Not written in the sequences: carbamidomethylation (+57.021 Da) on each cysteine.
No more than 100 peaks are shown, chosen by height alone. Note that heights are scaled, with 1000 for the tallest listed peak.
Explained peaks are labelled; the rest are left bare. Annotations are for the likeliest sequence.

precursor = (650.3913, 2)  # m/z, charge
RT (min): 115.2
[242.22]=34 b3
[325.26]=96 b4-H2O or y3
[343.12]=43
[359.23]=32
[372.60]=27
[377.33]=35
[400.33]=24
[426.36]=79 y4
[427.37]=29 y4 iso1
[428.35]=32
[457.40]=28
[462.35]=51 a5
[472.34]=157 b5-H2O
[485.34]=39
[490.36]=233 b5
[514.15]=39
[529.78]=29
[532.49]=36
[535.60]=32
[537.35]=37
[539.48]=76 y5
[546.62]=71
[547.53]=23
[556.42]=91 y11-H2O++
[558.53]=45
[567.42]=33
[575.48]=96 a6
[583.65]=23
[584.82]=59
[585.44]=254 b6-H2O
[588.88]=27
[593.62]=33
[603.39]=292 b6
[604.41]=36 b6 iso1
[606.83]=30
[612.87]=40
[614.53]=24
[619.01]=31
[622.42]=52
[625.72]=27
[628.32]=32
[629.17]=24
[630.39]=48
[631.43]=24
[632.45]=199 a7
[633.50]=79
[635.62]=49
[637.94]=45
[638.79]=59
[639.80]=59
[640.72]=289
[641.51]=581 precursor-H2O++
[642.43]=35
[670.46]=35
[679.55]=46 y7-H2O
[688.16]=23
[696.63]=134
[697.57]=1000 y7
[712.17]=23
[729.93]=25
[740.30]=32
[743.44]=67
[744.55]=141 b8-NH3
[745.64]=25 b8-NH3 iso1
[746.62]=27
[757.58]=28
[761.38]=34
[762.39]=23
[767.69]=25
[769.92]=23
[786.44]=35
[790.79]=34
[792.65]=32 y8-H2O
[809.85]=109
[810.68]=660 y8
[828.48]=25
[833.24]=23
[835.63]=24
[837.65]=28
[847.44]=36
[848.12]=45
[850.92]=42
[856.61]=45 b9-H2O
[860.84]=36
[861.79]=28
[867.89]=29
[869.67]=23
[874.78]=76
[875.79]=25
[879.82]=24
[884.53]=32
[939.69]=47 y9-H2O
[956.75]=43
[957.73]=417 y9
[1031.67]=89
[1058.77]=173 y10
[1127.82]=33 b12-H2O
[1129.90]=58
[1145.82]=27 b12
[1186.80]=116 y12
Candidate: IGATFIGTLTGLK(+8.01)
Assignment confidence: 50%
Alternatives: LGATFIGTLTGLK(+8.01), probability 50%
Observed mass: 1298.768 Da

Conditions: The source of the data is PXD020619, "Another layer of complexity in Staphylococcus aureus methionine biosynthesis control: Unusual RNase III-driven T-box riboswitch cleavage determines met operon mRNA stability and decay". The sample was prepared from Staphylococcus aureus subsp. aureus str. Newman. Enzymatic digestion was performed using trypsin. How were the ions fragmented? By CID. Fragments were measured at unit resolution, so match them within 0.5 m/z.